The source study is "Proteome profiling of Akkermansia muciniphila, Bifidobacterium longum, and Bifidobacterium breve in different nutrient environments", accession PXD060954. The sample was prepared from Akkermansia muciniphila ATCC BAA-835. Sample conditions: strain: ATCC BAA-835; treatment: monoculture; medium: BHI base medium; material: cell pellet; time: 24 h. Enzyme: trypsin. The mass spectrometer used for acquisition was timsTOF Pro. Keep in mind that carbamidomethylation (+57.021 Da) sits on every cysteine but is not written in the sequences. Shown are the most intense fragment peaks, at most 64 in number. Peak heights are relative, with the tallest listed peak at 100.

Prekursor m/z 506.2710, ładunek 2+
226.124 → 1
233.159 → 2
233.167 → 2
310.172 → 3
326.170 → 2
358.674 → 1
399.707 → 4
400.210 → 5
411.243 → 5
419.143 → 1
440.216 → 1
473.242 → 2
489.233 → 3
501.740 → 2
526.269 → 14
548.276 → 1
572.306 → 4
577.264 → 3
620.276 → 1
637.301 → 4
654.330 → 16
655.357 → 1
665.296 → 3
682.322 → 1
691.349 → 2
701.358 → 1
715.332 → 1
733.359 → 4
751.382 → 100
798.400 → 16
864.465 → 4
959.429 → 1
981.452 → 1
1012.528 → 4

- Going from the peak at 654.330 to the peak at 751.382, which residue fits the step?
  The gap comes to 97.052. The residue that fits is proline (P), residue mass 97.053.

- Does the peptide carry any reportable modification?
  Negative.

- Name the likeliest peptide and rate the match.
  FLPQDVHR (prob. 0.99)

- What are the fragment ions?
  233.167 -> a2, 411.243 -> y3, 526.269 -> y4, 637.301 -> y5-NH3, 654.330 -> y5, 751.382 -> y6, 864.465 -> y7

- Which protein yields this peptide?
  Type III restriction protein res subunit (Amuc_1522, B2ULF6), residues 467 to 474.

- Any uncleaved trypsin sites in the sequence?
  No missed cleavages.